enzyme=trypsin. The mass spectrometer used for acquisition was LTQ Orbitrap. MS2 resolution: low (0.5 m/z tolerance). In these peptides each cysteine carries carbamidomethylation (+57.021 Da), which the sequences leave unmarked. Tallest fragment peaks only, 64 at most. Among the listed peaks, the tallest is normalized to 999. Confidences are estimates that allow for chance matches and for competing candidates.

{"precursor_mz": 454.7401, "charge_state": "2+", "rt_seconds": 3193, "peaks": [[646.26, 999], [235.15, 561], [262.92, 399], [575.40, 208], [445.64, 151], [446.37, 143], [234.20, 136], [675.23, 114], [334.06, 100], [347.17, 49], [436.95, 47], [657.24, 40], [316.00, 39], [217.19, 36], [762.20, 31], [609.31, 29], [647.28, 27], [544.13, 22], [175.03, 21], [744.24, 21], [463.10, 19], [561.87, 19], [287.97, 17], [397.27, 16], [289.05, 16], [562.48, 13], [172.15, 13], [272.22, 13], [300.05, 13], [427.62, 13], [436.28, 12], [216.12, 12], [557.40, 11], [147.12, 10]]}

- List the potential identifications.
  DFAEVLSK - high

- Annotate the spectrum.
  234.20 [y2], 347.17 [y3], 575.40 [y5], 646.26 [y6], 262.92 [b2], 334.06 [b3], 675.23 [b6], 762.20 [b7], 217.19 [y2-NH3], 316.00 [b3-H2O], 544.13 [b5-H2O], 657.24 [b6-H2O], 744.24 [b7-H2O], 235.15 [a2], 445.64 [precursor-H2O^2+]

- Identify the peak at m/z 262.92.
  Ion: b2. m/z: 262.92. Corresponds to the first 2 residues (DF), charge 1+.